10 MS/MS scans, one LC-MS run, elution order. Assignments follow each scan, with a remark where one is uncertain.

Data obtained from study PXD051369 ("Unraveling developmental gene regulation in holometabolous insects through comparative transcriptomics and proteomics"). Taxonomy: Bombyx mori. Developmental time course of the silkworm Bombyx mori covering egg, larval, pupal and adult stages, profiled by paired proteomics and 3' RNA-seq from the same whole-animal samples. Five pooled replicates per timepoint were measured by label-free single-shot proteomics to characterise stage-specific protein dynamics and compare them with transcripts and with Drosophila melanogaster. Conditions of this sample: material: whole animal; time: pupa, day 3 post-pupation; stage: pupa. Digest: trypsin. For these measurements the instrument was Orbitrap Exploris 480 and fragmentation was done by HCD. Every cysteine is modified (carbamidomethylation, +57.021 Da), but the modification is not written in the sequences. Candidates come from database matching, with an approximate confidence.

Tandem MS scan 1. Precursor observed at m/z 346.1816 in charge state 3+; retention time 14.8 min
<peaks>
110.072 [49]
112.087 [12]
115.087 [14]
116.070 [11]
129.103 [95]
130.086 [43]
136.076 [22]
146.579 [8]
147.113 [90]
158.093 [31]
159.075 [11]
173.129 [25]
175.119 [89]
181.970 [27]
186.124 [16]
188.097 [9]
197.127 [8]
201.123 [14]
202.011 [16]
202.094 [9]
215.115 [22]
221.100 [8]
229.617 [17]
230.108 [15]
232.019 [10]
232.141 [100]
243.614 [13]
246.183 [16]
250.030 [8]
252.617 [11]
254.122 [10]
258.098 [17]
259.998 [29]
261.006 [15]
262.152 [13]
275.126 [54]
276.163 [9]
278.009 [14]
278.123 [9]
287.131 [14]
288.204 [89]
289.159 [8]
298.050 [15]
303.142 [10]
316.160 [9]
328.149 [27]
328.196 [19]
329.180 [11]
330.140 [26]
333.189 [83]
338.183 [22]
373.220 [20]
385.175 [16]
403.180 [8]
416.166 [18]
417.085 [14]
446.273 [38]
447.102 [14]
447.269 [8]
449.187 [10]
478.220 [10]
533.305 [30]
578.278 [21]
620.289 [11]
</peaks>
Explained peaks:
ion	m/z
y1-H2O	129.103
y1	147.113
b2	275.126
imm. H	110.072
y1-NH3	130.086
y4	533.305
b5-H2O++	243.614
imm. R-NH3	112.087
b5++	252.617
b6++	303.142
Best match: HHSAATERK (confidence 0.35) or anything else (confidence 0.65)

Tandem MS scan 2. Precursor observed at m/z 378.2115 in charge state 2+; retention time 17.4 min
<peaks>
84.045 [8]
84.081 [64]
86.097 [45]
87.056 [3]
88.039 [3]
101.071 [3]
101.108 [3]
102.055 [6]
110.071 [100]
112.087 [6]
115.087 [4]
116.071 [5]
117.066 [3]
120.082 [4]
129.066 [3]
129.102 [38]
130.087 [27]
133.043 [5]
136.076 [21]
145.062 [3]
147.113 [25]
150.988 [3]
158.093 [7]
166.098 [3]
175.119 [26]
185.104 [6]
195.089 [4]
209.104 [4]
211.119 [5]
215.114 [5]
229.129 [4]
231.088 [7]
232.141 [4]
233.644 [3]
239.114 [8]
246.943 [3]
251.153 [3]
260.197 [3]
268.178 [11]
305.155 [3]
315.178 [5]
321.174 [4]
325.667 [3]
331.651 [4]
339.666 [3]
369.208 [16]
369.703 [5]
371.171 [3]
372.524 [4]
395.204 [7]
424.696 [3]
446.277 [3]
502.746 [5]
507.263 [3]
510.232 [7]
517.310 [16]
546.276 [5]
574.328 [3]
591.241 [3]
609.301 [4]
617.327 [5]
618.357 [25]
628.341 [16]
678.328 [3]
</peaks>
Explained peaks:
ion	m/z
imm. H	110.071
imm. L/I	86.097
y1	175.119
y6	618.357
y5	517.310
precursor-H2O++	369.208
b2	239.114
y1-NH3	158.093
imm. R-NH3	112.087
precursor-NH3++	369.703
a2	211.119
y2-NH3	229.129
y4	446.277
Best match: HTASLAR (confidence 0.60) or anything else (confidence 0.40)

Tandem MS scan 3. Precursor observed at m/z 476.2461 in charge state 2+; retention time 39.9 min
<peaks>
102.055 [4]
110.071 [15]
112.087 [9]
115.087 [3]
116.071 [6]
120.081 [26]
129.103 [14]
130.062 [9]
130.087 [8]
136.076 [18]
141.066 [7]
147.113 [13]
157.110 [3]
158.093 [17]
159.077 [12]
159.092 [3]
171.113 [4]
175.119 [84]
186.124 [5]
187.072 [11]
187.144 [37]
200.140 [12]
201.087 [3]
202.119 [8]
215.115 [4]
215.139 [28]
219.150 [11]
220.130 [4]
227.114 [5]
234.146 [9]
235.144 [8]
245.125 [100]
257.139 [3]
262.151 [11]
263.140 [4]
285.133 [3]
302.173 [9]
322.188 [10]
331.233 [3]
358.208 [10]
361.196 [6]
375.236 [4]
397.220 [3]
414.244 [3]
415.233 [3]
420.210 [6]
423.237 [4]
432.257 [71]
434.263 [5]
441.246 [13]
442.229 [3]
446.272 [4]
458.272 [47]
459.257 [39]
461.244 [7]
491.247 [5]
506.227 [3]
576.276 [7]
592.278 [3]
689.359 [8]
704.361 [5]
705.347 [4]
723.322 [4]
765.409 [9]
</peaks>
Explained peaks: none made
Best match: unidentified

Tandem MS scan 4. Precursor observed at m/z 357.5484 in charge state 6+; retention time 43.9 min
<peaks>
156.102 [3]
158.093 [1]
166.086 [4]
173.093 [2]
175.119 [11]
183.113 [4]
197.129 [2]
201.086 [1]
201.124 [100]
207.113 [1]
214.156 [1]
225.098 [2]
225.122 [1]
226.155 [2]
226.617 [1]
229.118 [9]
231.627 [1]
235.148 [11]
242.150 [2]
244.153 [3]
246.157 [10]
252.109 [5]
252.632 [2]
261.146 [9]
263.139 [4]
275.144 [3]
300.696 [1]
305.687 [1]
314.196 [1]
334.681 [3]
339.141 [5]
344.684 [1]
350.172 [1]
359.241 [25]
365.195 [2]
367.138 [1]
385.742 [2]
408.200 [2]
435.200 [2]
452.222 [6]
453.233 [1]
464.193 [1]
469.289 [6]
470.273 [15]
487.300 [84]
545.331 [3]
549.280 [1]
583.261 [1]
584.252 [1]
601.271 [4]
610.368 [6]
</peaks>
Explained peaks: none made
Best match: no confident match

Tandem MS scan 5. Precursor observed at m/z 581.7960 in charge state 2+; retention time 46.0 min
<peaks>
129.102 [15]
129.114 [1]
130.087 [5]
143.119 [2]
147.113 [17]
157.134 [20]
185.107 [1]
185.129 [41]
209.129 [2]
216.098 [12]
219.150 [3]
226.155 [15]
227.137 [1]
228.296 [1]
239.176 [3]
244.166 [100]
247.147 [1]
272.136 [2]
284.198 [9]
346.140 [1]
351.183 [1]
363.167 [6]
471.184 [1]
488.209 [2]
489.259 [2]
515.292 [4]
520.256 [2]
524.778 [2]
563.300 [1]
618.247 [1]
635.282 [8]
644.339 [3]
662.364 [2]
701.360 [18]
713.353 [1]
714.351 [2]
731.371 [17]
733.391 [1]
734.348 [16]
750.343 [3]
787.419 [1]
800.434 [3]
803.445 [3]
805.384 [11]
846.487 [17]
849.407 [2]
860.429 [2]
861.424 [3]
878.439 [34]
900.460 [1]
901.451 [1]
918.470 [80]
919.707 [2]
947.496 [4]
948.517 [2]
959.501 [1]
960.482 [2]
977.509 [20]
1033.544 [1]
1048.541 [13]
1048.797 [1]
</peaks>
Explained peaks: none made
Best match: no reliable match
Some peaks fit a peptide that may have been co-isolated: IAVFSERDPK, charge 2, m/z 581.32; its peaks: y1 147.113, b2 185.129, y2 244.166, b3 284.198, y4 515.292, y5 644.339, y6 731.371, b7 803.445, y7 878.439, b8 918.470, y8 977.509, y9 1048.541

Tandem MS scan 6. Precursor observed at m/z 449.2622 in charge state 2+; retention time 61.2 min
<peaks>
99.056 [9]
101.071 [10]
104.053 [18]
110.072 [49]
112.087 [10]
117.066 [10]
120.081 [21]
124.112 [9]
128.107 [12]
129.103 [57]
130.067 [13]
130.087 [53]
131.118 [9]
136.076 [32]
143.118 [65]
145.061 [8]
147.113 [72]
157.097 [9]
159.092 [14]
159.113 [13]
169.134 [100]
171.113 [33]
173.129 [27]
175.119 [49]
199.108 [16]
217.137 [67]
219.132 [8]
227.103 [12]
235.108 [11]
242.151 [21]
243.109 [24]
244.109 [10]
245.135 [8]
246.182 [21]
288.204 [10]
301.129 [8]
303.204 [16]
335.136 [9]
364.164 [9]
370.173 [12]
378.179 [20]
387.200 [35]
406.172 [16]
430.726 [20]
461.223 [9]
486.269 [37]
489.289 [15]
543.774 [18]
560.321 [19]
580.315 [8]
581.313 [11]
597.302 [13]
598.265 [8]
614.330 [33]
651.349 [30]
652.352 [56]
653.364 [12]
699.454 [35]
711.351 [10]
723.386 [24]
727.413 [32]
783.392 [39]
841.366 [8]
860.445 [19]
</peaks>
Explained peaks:
ion	m/z
a2	143.118
y1	175.119
y4	486.269
y3	387.200
y5	614.330
b2	171.113
y6	727.413
y5-NH3	597.302
y3-NH3	370.173
imm. R-NH3	112.087
imm. Q	101.071
Best match: GILQVPDR (confidence 0.90)

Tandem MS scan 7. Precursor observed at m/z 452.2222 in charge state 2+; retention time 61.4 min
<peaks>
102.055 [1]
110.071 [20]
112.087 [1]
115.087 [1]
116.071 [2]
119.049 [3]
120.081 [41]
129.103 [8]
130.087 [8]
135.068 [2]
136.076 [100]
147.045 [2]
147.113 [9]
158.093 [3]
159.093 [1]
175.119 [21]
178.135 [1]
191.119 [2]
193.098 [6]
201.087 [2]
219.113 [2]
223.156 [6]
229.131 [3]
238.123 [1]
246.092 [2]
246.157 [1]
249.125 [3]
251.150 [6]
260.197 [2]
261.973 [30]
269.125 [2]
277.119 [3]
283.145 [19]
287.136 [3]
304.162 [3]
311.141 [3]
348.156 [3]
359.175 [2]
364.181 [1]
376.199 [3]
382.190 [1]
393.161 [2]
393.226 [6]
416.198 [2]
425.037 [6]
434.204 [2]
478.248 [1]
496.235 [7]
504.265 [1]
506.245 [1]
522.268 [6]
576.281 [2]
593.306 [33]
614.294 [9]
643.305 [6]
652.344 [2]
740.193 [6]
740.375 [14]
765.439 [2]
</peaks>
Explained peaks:
ion	m/z
imm. Y	136.076
imm. F	120.081
y5	593.306
y1	175.119
a2	283.145
y6	740.375
y4	522.268
y3	393.226
b2	311.141
y1-NH3	158.093
internal FAE	348.156
internal EF-CO	249.125
internal EF	277.119
y2-NH3	229.131
y3-NH3	376.199
internal FA-CO	191.119
internal AE	201.087
internal FA	219.113
y5-NH3	576.281
imm. R-NH3	112.087
y2	246.157
imm. E	102.055
Best match: YFAEFAR (confidence 0.98)
Probable second peptide in the scan: HLMNFLK, charge 2, m/z 451.75; its peaks: y1 147.113, b2 251.150, y2 260.197, b3 382.190, b4 496.235, b5 643.305, y6 765.439

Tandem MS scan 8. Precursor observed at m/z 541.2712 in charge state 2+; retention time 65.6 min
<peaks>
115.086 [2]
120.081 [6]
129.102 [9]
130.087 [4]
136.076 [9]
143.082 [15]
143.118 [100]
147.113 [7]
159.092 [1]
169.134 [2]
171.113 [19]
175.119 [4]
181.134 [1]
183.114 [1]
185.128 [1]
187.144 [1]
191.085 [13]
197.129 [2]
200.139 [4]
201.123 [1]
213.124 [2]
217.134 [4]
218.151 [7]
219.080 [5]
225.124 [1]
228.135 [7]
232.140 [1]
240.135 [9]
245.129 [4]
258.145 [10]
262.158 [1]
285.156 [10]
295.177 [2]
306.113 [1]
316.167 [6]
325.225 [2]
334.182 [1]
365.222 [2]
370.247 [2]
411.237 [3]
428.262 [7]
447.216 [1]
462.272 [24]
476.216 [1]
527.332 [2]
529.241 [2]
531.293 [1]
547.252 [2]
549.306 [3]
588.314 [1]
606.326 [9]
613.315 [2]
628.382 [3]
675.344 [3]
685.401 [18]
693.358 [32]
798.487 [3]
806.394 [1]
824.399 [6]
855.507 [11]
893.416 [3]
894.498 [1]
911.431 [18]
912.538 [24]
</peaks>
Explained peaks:
ion	m/z
a2	143.118
y6	693.358
b2	171.113
y8	911.431
internal SM-CO	191.085
b3	258.145
b3-H2O	240.135
y1-H2O	129.102
y1	147.113
y7	824.399
internal SM	219.080
y1-NH3	130.087
y8-H2O	893.416
y6-H2O	675.344
b6	547.252
b6-H2O	529.241
internal SEKM	476.216
y8-H2O++	447.216
y7-H2O	806.394
Best match: VASMASEKMK (confidence 0.70) or VASMSAEKMK (confidence 0.05) or anything else (confidence 0.25)
The order of two neighbouring residues is in doubt.

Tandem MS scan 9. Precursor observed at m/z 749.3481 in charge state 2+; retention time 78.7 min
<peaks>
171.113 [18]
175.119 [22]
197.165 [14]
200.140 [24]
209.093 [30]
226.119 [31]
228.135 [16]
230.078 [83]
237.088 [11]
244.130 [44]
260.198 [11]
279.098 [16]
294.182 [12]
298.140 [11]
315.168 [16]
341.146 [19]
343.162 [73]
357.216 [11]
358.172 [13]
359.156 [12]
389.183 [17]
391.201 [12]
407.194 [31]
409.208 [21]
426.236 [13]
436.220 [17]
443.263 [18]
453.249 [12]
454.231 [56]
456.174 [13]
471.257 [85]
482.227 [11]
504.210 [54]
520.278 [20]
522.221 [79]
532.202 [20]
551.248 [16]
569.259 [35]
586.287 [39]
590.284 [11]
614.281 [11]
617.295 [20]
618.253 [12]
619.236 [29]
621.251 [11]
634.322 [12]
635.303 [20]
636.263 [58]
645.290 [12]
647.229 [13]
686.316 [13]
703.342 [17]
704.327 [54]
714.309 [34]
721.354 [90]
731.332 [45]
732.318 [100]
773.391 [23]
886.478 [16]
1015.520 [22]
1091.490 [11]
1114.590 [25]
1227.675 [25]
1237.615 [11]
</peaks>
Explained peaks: none made
Best match: no confident match

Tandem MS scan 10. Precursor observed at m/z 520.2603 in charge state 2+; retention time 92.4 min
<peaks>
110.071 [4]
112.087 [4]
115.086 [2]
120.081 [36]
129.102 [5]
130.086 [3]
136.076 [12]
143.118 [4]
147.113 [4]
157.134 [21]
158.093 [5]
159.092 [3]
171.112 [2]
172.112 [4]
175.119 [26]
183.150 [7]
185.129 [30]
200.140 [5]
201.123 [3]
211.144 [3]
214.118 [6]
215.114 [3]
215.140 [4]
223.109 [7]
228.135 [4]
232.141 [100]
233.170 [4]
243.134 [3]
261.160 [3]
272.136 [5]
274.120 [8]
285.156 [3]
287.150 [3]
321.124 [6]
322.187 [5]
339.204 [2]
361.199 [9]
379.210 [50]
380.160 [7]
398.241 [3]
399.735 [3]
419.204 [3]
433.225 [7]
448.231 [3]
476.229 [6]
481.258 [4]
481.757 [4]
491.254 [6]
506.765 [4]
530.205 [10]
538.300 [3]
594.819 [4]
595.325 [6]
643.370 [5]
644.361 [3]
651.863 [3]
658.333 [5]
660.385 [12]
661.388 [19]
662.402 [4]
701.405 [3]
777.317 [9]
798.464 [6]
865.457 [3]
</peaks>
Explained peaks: none made
Best match: no peptide assigned